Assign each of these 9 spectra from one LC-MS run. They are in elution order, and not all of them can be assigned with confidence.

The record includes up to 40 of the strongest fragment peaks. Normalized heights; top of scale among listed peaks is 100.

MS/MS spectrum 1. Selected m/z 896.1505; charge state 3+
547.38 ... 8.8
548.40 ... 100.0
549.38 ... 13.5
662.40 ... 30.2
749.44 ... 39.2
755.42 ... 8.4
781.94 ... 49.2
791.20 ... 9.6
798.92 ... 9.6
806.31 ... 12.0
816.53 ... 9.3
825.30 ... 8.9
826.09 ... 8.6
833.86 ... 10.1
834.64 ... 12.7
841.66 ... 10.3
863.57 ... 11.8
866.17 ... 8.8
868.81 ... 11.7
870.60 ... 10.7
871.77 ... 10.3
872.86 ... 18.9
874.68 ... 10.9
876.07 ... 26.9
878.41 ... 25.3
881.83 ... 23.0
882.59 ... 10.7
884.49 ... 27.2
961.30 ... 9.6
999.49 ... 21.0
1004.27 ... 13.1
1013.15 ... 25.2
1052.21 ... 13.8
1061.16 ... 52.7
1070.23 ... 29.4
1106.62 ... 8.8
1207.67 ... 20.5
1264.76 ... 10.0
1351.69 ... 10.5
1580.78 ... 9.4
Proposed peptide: (+304.21)-EQLMNSSLGSGTASLR(+0.98)SNPK(+304.21) - 0.40
Labelled peaks: 548.40 y2 | 549.38 y2 isotope | 662.40 y3 | 749.44 y4 | 755.42 b12^2+ | 781.94 b13-H2O^2+ | 791.20 b13^2+ | 806.31 b4 | 834.64 b14^2+ | 1013.15 b17^2+ | 1061.16 b18-H2O^2+ | 1070.23 b18^2+ | 1106.62 y7 | 1207.67 b8 | 1264.76 b9 | 1351.69 b10 | 1580.78 b13

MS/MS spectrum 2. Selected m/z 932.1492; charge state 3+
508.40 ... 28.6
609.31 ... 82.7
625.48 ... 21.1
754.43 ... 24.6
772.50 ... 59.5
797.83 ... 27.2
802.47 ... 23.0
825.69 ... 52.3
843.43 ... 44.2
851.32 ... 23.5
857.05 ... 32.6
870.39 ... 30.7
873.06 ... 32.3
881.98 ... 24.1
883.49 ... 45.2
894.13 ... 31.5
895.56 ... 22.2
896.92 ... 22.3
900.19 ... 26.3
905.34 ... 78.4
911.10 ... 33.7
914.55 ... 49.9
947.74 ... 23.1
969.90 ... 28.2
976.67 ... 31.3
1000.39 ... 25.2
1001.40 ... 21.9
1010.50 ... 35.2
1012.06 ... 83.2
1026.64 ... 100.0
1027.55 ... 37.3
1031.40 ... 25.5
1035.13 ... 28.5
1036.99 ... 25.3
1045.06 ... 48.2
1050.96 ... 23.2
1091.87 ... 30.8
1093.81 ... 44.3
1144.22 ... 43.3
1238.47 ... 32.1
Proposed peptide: (+304.21)-TDVATGSLGQGLGAAC(+57.02)GMAYTGK(+304.21) - 0.90
Theoretical neutral mass: 2793.4286 Da
Mass error: -1.0 ppm
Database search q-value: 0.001
Source protein: Transketolase (TKT, P29401)
Labelled peaks: 508.40 y2 | 609.31 y3 | 754.43 y4-H2O | 772.50 y4 | 802.47 b15^2+ | 843.43 y5 | 911.10 b17^2+ | 976.67 b18^2+ | 1012.06 b19^2+ | 1031.40 y7 | 1093.81 b20^2+ | 1144.22 b21^2+

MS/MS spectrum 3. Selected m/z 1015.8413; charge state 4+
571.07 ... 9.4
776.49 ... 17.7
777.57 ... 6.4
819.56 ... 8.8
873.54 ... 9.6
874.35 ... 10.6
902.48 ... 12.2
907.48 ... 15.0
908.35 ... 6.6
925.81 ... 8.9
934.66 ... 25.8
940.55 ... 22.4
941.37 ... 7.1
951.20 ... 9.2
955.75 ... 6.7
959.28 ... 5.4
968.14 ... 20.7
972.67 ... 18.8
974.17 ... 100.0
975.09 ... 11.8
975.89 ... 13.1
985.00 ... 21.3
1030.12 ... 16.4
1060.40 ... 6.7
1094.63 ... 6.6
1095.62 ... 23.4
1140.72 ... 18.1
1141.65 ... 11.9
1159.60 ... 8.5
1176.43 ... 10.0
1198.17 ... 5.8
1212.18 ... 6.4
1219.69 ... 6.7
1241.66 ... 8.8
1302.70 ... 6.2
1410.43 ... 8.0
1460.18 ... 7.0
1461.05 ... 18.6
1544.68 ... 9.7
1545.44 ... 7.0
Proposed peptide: (+304.21)-AESK(+304.21)PEEEEPAK(+304.21)LPAVTVTPAPVPDIK(+304.21) as its M+1 isotope - 0.90
Theoretical neutral mass: 4058.3297 Da
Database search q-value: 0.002
Source protein: Sodium/potassium/calcium exchanger 1 (SLC24A1, O60721)
Labelled peaks: 571.07 y8^2+ | 776.49 y4 | 777.57 y4 isotope | 819.56 b9^2+ | 873.54 b16^3+ | 907.48 b17^3+ | 940.55 b18^3+ | 955.75 y6-NH3 | 972.67 y6 | 974.17 b19^3+ | 1030.12 b21^3+ | 1095.62 b23^3+ | 1140.72 y8 | 1141.65 y8 isotope | 1176.43 b13^2+ | 1212.18 y18^2+ | 1241.66 y9 | 1460.18 b19^2+ | 1544.68 b21^2+

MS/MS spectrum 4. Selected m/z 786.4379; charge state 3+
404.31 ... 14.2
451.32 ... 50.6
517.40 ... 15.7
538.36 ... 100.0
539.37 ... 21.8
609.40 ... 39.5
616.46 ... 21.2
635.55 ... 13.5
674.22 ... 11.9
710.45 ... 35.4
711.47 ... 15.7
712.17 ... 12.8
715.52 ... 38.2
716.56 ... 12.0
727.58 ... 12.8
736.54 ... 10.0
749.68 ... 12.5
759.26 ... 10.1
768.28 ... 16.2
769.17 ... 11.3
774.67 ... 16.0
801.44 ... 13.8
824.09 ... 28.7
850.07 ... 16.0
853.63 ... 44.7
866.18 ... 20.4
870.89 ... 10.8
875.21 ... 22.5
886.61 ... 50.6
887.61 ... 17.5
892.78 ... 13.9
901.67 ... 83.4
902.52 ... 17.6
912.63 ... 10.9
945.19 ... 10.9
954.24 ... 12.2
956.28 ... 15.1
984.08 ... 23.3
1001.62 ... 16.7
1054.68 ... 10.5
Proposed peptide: (+304.21)-VIVVGNPANTNC(+47.98)LTASK(+304.21) - 0.80
Labelled peaks: 404.31 b1 | 451.32 y1 | 517.40 b2 | 538.36 y2 | 539.37 y2 isotope | 609.40 y3 | 616.46 b3 | 635.55 b10^2+ | 710.45 y4 | 711.47 y4 isotope | 715.52 b4 | 716.56 b4 isotope | 727.58 y11-H2O^2+ | 736.54 y11^2+ | 866.18 b14-H2O^2+ | 875.21 b14^2+ | 886.61 b6 | 887.61 b6 isotope | 901.67 b15-H2O^2+ | 945.19 b16-H2O^2+ | 954.24 b16^2+ | 1054.68 b8

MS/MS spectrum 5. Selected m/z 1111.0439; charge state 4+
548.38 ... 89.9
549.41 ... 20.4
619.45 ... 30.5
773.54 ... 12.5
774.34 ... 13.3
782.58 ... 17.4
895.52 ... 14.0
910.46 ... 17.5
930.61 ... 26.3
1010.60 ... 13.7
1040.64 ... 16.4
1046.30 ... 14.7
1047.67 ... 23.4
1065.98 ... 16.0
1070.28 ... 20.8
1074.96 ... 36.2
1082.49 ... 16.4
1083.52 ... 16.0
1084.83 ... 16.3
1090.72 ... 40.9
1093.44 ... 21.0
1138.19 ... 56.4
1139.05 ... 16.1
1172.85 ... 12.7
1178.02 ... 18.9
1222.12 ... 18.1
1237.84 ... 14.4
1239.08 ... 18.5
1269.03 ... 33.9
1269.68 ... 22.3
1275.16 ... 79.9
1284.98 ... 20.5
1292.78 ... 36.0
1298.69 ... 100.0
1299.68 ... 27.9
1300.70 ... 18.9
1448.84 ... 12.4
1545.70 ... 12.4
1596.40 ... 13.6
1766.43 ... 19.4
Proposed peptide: (+304.21)-SIQYTDAGEYIC(+57.02)TASNTIGQDSQSMYLEVQYAPK(+304.21) as its M+1 isotope - 0.65; or (+304.21)-SIQYTDAGEYIC(+57.02)TASN(+0.98)TIGQDSQSMYLEVQYAPK(+304.21) - 0.10
Labelled peaks (best match): 548.38 y2 | 549.41 y2 isotope | 619.45 y3 | 773.54 y10^2+ or b11^2+ | 782.58 y4 | 910.46 y5 | 1046.30 y15^2+ | 1074.96 y16^2+ | 1090.72 b17^2+ | 1138.19 b18-H2O^2+ | 1172.85 y18-H2O^2+ | 1239.08 y19^2+ | 1269.68 b9 | 1545.70 b11 or y10

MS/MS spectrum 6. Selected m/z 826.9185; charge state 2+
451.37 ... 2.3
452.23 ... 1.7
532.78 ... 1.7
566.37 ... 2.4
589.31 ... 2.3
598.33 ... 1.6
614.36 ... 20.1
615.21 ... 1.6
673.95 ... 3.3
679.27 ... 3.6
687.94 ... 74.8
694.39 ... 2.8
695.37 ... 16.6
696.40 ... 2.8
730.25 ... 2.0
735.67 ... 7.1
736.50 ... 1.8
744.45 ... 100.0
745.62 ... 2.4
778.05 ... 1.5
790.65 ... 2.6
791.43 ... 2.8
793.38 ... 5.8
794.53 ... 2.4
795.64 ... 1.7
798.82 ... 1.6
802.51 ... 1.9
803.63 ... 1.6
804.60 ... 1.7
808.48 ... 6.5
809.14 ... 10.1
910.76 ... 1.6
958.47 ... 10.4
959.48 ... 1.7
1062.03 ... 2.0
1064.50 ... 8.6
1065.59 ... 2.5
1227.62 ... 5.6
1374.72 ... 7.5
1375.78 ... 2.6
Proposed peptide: (+304.21)-FNEPGSQYFIF - 0.90
Theoretical neutral mass: 1651.8207 Da
Mass error: +1.1 ppm
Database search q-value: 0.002
Source protein: SWI/SNF-related matrix-associated actin-dependent regulator of chromatin subfamily A member 2 (SMARCA2, P51531)
Labelled peaks: 566.37 b2 | 589.31 y4 | 695.37 b3 | 696.40 b3 isotope | 958.47 y8 | 959.48 y8 isotope | 1064.50 b7 | 1065.59 b7 isotope | 1227.62 b8 | 1374.72 b9 | 1375.78 b9 isotope

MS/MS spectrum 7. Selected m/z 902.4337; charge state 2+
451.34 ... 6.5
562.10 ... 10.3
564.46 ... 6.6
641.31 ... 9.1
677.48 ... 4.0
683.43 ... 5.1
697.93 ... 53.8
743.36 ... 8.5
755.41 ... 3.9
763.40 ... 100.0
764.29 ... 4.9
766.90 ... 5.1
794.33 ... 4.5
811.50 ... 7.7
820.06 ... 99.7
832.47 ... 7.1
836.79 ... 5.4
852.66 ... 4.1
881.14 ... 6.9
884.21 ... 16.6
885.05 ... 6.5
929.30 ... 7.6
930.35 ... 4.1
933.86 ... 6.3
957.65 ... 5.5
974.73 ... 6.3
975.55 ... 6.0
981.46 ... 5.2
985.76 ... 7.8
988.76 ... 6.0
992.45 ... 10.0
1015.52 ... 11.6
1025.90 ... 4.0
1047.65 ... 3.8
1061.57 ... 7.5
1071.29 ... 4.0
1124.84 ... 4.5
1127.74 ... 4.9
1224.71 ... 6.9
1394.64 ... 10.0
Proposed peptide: (+304.21)-DYNNSYYGLMLF - 0.90
Theoretical neutral mass: 1802.8510 Da
Mass error: +1.0 ppm
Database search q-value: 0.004
Source protein: Ubiquitin carboxyl-terminal hydrolase 11 (USP11, P51784)
Labelled peaks: 743.36 y6 | 794.33 b4-NH3 | 811.50 b4 | 1061.57 b6 | 1224.71 b7 | 1394.64 b9

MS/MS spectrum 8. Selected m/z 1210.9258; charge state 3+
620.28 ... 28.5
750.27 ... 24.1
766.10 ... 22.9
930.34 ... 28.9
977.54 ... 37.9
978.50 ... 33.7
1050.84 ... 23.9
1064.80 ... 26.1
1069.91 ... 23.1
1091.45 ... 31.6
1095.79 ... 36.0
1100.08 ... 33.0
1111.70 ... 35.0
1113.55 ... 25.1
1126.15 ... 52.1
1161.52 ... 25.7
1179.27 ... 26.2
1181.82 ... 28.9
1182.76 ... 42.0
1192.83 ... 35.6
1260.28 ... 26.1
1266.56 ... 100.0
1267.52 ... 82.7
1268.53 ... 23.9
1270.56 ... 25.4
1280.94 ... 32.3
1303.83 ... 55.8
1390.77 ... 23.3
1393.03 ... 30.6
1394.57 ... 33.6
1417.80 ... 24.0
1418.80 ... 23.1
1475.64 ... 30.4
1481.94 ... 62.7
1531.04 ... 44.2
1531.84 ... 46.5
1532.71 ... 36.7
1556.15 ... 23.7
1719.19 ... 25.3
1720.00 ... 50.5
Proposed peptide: (+304.21)-VTEMLVNVLNIC(+57.02)SDDELISDDEAEGSTTVR as its M+2 isotope - 0.85; or (+304.21)-VTEMLVNVLN(+0.98)IC(+57.02)SDDELISDDEAEGSTTVR as its M+1 isotope - 0.05
Theoretical neutral mass: 3627.7456 Da
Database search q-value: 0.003
Source protein: Serine/threonine-protein phosphatase 2B catalytic subunit gamma isoform (PPP3CC, P48454)
Labelled peaks (best match): 620.28 y6 | 766.10 b11^2+ | 977.54 b6 | 1091.45 b7 | 1161.52 y11-H2O | 1179.27 y11 | 1266.56 y12 | 1267.52 y12 isotope | 1303.83 b9 | 1417.80 b10 | 1418.80 b10 isotope | 1531.04 b11 | 1719.19 b29-H2O^2+ or b29-NH3^2+

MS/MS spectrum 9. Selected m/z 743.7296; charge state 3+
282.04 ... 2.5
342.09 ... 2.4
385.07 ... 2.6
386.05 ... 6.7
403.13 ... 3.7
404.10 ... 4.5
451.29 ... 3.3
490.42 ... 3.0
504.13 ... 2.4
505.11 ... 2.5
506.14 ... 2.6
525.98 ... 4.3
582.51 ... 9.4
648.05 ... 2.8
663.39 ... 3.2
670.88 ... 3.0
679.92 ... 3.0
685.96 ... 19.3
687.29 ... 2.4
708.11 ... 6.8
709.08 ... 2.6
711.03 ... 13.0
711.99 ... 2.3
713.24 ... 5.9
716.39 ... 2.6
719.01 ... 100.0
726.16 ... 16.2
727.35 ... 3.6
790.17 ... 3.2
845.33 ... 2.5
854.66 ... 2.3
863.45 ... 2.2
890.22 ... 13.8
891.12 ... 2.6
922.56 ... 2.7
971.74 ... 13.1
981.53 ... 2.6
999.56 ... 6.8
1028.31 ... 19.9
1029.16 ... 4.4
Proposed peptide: (+304.21)-FQSAAIGALQEASEAYLVG - 0.60
Labelled peaks: 451.29 y4 | 582.51 b9^2+ | 711.03 b11^2+ | 719.01 b18^3+ | 790.17 b13^2+ | 854.66 b14^2+ | 890.22 b15^2+ | 922.56 b6 | 971.74 b16^2+ | 1028.31 b17^2+

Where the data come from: The sample material stems from Homo sapiens. The sample: material: retina (macular punch inferior to fovea); mixed in multiplex: post-mortem interval 12 h and 18 h, 7 donors; fraction: high pH fraction 28% acetonitrile. Proteins were proteolysed with trypsin. The spectra come from Orbitrap Eclipse, and fragmentation was by CID. Fragment m/z values are accurate only to about 0.5.